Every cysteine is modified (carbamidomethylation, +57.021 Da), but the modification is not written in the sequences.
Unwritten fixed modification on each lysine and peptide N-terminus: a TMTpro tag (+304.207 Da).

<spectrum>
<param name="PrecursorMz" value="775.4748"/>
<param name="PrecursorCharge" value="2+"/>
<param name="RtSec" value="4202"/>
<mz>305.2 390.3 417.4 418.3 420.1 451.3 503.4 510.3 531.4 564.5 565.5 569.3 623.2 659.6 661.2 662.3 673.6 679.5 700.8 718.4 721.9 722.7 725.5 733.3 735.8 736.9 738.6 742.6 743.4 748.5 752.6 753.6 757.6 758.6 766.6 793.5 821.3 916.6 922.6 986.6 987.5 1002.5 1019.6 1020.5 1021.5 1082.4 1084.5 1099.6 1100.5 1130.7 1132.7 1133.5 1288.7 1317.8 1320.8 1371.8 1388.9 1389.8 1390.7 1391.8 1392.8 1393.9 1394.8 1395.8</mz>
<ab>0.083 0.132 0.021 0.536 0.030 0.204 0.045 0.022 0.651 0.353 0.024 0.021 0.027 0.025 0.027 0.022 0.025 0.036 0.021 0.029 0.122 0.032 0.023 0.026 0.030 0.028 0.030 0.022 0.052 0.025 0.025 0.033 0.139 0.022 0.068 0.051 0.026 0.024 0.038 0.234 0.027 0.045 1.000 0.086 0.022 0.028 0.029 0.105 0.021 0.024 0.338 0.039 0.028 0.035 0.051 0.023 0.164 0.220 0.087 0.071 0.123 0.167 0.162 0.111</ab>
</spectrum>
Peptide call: IIPENDIK
How sure: near certain
Calculated monoisotopic mass: 1548.9372 Da
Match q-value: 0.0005
Peak assignments: 451.3 y1; 564.5 y2; 679.5 y3; 793.5 y4; 922.6 y5; 1019.6 y6; 1132.7 y7; 418.3 b1; 531.4 b2; 757.6 b4; 986.6 b6; 1099.6 b7; 1002.5 y6-NH3; 390.3 a1; 503.4 a2; 766.6 prec-H2O++; 565.5 y2 isotope; 758.6 b4 isotope; 987.5 b6 isotope; 1020.5 y6 isotope; 1100.5 b7 isotope; 1133.5 y7 isotope

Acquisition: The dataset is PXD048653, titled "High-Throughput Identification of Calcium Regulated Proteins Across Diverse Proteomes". The sample comes from Homo sapiens. Experimental condition: strain: HEK293T; material: cell lysate, soluble fraction after heating; treatment: thermal gradient 42-62 °C (PISA); fraction: 3. Protein digestion was performed with trypsin. The instrument was Orbitrap Eclipse, and the fragmentation method was CID. The fragment scans are low resolution (about ±0.5 m/z).